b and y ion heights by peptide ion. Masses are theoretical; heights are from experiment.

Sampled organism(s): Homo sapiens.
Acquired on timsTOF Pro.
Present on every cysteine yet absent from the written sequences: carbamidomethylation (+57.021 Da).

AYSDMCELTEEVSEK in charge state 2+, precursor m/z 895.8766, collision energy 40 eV
437.167 ... 100 "b4"
462.256 ... 85 "y4"
1223.546 ... 85 "y10"
728.238 ... 63 "b6"
720.341 ... 62 "y6"
857.280 ... 61 "b7"
821.389 ... 57 "y7"
568.207 ... 57 "b5"
235.108 ... 52 "b2"
363.187 ... 46 "y3"
591.298 ... 45 "y5"
1063.515 ... 45 "y9"
1200.455 ... 44 "b10"
934.473 ... 34 "y8"
1556.646 ... 33 "y13"
970.365 ... 31 "b8"
322.140 ... 21 "b3"

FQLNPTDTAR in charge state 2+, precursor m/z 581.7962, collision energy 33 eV
774.374 ... 100 "y7"
660.331 ... 86 "y6"
276.134 ... 46 "b2"
347.204 ... 43 "y3"
887.458 ... 40 "y8"
563.278 ... 35 "y5"
389.218 ... 4 "b3"

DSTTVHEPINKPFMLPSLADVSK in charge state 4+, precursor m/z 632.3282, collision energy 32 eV
641.289 ... 100 "b6"
632.361 ... 93 "y6"
719.393 ... 47 "y7"
816.446 ... 42 "y8"
519.277 ... 36 "y5"
408.727 ... 32 "y8(2+)"

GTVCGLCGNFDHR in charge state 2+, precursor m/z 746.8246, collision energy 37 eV
905.368 ... 100 "y7"
745.338 ... 77 "y6"
1075.474 ... 74 "y9"
312.178 ... 45 "y2"
1235.504 ... 41 "y10"
748.312 ... 24 "b7"
588.281 ... 22 "b6"
1018.452 ... 20 "y8"
688.316 ... 19 "y5"
475.197 ... 14 "b5"
258.145 ... 14 "b3"
574.273 ... 13 "y4"
418.175 ... 12 "b4"
427.205 ... 12 "y3"
1334.573 ... 10 "y11"
1181.471 ... 8 "b11"
919.376 ... 8 "b9"
805.333 ... 7 "b8"
1066.444 ... 7 "b10"
1318.530 ... 4 "b12"

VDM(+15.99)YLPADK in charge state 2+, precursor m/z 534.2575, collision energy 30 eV
430.230 ... 100 "y4"
706.377 ... 77 "y6"
362.138 ... 56 "b3"
525.201 ... 50 "b4"
215.103 ... 45 "b2"
543.314 ... 42 "y5"
333.177 ... 40 "y3"
968.439 ... 33 "y8"
853.412 ... 29 "y7"
262.140 ... 15 "y2"

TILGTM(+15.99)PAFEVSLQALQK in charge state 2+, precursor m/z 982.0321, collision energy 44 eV
1330.737 ... 100 "y12"
633.328 ... 74 "b6"
787.467 ... 74 "y7"
1477.772 ... 73 "y13"
1162.647 ... 68 "y10"
1015.578 ... 63 "y9"
700.435 ... 39 "y6"
587.351 ... 19 "y5"